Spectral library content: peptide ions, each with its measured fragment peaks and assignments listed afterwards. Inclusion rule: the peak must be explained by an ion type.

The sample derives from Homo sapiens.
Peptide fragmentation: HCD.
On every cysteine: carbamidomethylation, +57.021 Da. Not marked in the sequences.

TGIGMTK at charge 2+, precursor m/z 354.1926
129.10,44 <y1-H2O>
130.09,13 <y1-NH3>
131.08,39 <a2>
143.12,8 <GI-CO internal>
147.11,18 <y1>
159.08,31 <b2>
171.11,4 <GI internal>
230.15,10 <y2-H2O>
248.16,42 <y2>
290.12,4 <GMT internal>
379.20,4 <y3>
418.21,5 <y4-H2O>
436.22,100 <y4>
549.31,50 <y5>
606.33,74 <y6>
Confidence: firm

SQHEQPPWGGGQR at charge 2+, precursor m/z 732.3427
101.07,3 <immonium Q>
110.07,23 <immonium H>
175.12,9 <y1>
216.10,3 <b2>
239.11,3 <HE-CO internal>
249.10,2 <HE-H2O internal>
267.11,17 <HE internal>
335.15,11 <b3-H2O>
353.16,25 <b3>
377.16,8 <QHE-H2O internal>
395.17,12 <QHE internal>
417.22,2 <y4>
454.20,2 <a4>
474.24,5 <y5>
482.20,25 <b4>
582.27,3 <a5>
610.26,28 <b5>
624.80,21 <y11++>
660.32,2 <y6>
680.31,2 <y12-NH3++>
723.83,3 <parent-NH3++>
757.38,13 <y7>
837.40,3 <y8-NH3>
854.43,100 <y8>
965.46,9 <y9-NH3>
982.49,23 <y9>
1111.53,25 <y10>
1248.59,8 <y11>
Confidence: firm

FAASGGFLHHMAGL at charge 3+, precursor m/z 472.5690
110.07,4 <immonium H>
115.09,3 <AA-CO internal>
120.08,100 <immonium F>
131.08,3 <AS-CO internal>
132.10,7 <y1>
143.08,4 <AA internal>
159.08,3 <AS internal>
189.12,9 <y2>
191.12,31 <a2>
219.11,20 <b2>
260.16,3 <y3>
269.11,4 <HM internal>
275.13,5 <HH internal>
491.75,3 <y9++>
520.26,6 <y10++>
528.26,8 <y5>
563.78,9 <y11++>
599.30,9 <y12++>
634.82,3 <y13++>
665.32,9 <y6>
778.40,4 <y7>
1039.52,5 <y10>
1126.55,3 <y11>
Confidence: firm

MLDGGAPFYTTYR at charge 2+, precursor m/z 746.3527
104.05,24 <immonium M>
120.08,6 <immonium F>
136.08,6 <immonium Y>
175.12,16 <y1>
186.09,5 <GGA internal>
217.14,89 <a2>
229.12,4 <LD internal>
230.08,18 <DGG internal>
245.13,24 <b2>
301.12,19 <DGGA internal>
360.16,8 <b3>
439.23,5 <y3>
474.24,10 <y7++>
540.28,9 <y4>
703.34,10 <y5>
850.41,7 <y6>
947.46,100 <y7>
1018.50,8 <y8>
1075.52,8 <y9>
1132.54,22 <y10>
1247.57,35 <y11>
Confidence: firm